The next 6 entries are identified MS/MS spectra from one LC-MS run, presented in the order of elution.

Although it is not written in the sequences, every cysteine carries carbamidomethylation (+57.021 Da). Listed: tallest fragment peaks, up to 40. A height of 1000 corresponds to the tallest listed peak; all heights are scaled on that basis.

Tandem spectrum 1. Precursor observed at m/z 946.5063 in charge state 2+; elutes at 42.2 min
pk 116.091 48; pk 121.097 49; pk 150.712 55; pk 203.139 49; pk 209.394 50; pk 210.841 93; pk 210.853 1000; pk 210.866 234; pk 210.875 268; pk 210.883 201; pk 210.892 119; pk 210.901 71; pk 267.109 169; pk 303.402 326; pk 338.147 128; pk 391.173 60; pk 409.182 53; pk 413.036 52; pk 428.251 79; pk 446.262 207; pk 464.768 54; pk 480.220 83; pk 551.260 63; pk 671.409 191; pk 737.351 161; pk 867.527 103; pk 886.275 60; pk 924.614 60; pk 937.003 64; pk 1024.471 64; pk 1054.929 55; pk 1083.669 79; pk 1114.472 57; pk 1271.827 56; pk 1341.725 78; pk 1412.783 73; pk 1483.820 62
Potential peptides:
1. EHAAAAEESKPVPKPTTK picked at isotope +1 (90%)
Observed mass: 1890.998 Da (M+1 peak)
Assignments: {"267.109": "b2", "338.147": "b3", "391.173": "b4-18", "409.182": "b4", "428.251": "y4-18", "446.262": "y4", "480.220": "b5", "551.260": "b6", "671.409": "y6", "867.527": "y8", "937.003": "parent-18^2", "1024.471": "b10"}

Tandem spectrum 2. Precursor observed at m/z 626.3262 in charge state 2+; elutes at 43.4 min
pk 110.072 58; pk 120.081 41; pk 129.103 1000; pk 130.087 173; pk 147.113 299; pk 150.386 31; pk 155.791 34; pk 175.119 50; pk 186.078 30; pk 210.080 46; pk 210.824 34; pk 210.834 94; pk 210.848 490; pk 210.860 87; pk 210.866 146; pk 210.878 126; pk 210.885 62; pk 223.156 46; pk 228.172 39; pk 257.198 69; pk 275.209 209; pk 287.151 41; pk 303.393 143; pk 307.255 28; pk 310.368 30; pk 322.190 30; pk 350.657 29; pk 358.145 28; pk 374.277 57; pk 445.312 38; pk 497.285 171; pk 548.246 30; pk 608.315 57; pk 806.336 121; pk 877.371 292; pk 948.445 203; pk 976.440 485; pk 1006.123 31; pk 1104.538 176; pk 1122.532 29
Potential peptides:
1. FRDEEEAVKK picked at isotope +1 (99%)
Observed mass: 1250.638 Da (M+1 peak)
Assignments: {"120.081": "imm F", "129.103": "y1-18", "130.087": "y1-17", "147.113": "y1", "257.198": "y2-18", "275.209": "y2", "287.151": "b2-17", "374.277": "y3", "445.312": "y4", "548.246": "b4", "806.336": "b6", "877.371": "b7", "948.445": "a8", "976.440": "b8", "1104.538": "b9"}

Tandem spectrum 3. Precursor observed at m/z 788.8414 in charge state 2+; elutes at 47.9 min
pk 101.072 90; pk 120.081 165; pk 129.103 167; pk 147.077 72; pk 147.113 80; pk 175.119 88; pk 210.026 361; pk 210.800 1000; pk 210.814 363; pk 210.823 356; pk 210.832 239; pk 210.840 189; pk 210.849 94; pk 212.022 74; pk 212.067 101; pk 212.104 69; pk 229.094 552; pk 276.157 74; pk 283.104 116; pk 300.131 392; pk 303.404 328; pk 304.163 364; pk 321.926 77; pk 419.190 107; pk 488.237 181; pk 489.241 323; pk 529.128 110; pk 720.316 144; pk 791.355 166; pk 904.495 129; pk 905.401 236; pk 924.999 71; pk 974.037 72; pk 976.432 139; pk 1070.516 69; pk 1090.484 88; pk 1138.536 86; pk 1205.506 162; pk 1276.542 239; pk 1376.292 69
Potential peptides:
1. NNAADNANASDVDER picked at isotope +1 (99%)
Observed mass: 1575.668 Da (M+1 peak)
Assignments: {"175.119": "y1", "212.067": "b2-17", "229.094": "b2", "283.104": "b3-17", "300.131": "b3", "304.163": "y2", "419.190": "y3", "720.316": "y6", "791.355": "y7", "905.401": "y8", "976.432": "y9", "1090.484": "y10", "1205.506": "y11", "1276.542": "y12"}

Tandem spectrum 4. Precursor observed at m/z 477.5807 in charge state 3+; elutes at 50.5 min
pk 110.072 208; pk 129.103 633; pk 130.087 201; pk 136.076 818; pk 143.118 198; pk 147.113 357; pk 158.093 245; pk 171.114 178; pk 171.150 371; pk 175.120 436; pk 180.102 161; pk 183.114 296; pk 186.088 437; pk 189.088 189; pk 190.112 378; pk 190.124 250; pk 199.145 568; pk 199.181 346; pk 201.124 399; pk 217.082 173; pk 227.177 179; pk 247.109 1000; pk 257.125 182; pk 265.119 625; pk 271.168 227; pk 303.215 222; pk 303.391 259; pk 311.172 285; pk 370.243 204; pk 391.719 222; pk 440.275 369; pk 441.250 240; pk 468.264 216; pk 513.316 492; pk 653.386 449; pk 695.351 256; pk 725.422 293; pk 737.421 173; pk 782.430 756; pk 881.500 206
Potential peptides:
1. EYANAVENVHKR picked at isotope +1 (99%)
Observed mass: 1429.720 Da (M+1 peak)
Assignments: {"110.072": "imm H", "136.076": "imm Y", "158.093": "y1-17", "175.120": "y1", "257.125": "internal ANA", "265.119": "a2", "303.215": "y2", "391.719": "y6^2", "440.275": "y3", "441.250": "y7^2", "653.386": "y5", "782.430": "y6", "881.500": "y7"}

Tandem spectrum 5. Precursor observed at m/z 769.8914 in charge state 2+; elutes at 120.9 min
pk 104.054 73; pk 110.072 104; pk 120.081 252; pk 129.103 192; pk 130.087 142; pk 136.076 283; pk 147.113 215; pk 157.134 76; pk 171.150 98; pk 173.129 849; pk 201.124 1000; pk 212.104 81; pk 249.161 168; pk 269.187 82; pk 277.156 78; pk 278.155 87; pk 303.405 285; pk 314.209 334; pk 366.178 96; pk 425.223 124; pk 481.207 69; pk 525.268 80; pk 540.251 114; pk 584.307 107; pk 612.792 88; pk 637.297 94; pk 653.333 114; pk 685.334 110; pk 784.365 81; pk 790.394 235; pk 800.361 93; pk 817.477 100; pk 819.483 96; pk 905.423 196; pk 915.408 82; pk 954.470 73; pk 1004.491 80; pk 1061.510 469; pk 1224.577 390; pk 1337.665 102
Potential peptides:
1. SLLYGVDHIDFMK picked at isotope +1 (99%)
Observed mass: 1537.768 Da (M+1 peak)
Assignments: {"104.054": "imm M", "110.072": "imm H", "120.081": "imm F", "129.103": "y1-18", "130.087": "y1-17", "136.076": "imm Y", "147.113": "y1", "173.129": "a2", "201.124": "b2", "249.161": "internal LY-28", "277.156": "internal LY", "278.155": "y2", "314.209": "b3", "366.178": "internal DHI", "425.223": "y3", "481.207": "internal DHID", "540.251": "y4", "612.792": "y10^2", "653.333": "y5", "790.394": "y6", "905.423": "y7", "1004.491": "y8", "1061.510": "y9", "1224.577": "y10", "1337.665": "y11"}

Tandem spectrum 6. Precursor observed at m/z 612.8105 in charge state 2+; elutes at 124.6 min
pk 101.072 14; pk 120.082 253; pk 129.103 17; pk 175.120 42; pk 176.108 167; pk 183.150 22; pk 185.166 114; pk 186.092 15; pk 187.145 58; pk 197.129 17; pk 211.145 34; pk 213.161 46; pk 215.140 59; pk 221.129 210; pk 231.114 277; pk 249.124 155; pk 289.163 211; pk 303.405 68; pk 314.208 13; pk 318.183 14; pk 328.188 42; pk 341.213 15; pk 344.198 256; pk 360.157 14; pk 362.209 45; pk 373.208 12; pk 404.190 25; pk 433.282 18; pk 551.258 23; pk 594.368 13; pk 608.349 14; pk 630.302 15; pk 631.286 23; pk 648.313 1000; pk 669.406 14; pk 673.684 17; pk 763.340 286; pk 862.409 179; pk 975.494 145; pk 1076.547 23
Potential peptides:
1. FTLVDPFDGGR picked at isotope +1 (99%)
Observed mass: 1223.606 Da (M+1 peak)
Assignments: {"120.082": "imm F", "175.120": "y1", "185.166": "internal LV-28", "187.145": "internal TL-28", "197.129": "internal TL-18", "213.161": "internal LV", "215.140": "internal TL", "221.129": "a2", "231.114": "b2-18", "249.124": "b2", "289.163": "y3", "314.208": "internal TLV", "328.188": "internal LVD", "344.198": "b3-18", "360.157": "internal DPF", "362.209": "b3", "404.190": "y4", "551.258": "y5", "630.302": "y6-18", "631.286": "y6-17", "648.313": "y6", "763.340": "y7", "862.409": "y8", "975.494": "y9", "1076.547": "y10"}

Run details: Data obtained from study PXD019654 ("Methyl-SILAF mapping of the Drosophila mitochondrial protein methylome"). Taxonomy: Drosophila melanogaster. Proteolysis: trypsin. Fragmentation used: HCD.